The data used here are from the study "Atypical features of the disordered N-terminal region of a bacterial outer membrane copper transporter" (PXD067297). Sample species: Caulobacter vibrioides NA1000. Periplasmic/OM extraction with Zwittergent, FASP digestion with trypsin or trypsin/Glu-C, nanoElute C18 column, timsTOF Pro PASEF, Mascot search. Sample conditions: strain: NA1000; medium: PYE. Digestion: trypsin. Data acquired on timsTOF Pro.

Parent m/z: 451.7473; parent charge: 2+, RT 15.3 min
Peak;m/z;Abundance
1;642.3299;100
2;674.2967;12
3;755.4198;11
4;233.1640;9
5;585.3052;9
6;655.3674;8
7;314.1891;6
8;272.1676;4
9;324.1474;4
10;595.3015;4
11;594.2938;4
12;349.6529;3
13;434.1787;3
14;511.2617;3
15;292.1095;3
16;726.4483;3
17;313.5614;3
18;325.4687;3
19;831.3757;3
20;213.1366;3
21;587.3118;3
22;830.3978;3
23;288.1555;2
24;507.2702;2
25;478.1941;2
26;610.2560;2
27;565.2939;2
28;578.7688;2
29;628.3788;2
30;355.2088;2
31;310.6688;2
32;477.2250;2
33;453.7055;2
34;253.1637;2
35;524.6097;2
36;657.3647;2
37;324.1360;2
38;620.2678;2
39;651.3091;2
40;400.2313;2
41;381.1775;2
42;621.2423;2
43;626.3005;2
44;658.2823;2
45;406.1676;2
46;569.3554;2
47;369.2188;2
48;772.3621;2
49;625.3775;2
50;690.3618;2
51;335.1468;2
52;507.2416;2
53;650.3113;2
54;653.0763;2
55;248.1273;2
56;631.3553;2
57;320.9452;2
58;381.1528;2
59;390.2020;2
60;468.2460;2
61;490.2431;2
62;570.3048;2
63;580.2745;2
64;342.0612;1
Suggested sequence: FIGGQQPR
Estimated confidence: very strong
Other contenders: none found
PTMs: none | Molecular formula: C40H63N13O11 | Calculated mass: 901.4770 Da | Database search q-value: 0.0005 | Protein: Ribosomal-protein-alanine acetyltransferase (CCNA_00329, A0A0H3C6J1) | Location: 39-46 | Organism: Caulobacter vibrioides | Measured neutral mass: 901.480 Da | Order taken from the database: G4-Q5, P7-R8
Identified fragments: a2+ = 233.1640 | y2+ = 272.1676 | y3+ = 400.2313 | y4-NH3+ = 511.2617 | y5+ = 585.3052 | y6+ = 642.3299 | y7+ = 755.4198